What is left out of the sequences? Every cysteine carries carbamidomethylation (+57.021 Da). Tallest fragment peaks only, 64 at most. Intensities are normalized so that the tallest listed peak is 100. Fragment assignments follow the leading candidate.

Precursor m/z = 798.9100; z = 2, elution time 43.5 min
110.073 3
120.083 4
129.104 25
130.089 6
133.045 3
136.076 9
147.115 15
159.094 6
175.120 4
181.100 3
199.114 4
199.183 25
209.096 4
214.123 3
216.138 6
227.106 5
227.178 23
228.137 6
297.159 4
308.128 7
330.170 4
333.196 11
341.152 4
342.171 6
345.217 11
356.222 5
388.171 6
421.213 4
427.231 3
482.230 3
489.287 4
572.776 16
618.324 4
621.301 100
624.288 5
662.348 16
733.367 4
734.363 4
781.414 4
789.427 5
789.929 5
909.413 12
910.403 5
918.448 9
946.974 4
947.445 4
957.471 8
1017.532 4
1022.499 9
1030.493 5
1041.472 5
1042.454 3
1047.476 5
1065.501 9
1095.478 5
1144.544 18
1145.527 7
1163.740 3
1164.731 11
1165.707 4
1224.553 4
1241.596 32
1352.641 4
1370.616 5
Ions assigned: [(621.301, "y11^2+"), (1241.596, "y11"), (129.104, "y1-H2O"), (199.183, "a2"), (227.178, "b2"), (1144.544, "y10"), (572.776, "y10^2+"), (147.115, "y1"), (333.196, "y2"), (918.448, "y8"), (159.094, "immonium W"), (130.089, "y1-NH3"), (356.222, "b3"), (227.106, "int(EP)"), (1047.476, "y9"), (489.287, "y4"), (618.324, "y5"), (733.367, "y6"), (1352.641, "y12-H2O"), (1224.553, "y11-NH3"), (209.096, "int(EP-H2O)")]
Top candidate: ILEPPEGQDEGVWK
P(correct): 99%
Monoisotopic mass: 1595.7831 Da; Matched intensity: 57%; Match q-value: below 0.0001; Source protein: MOB-like protein phocein (MOB4, Q9Y3A3); Position in protein: 57-70; Protein's organism: Homo sapiens

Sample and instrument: Species: Homo sapiens. The sample: strain: HK-2; material: cells; treatment: sodium oxalate. Digest: trypsin. Run on Q Exactive, fragmented with HCD.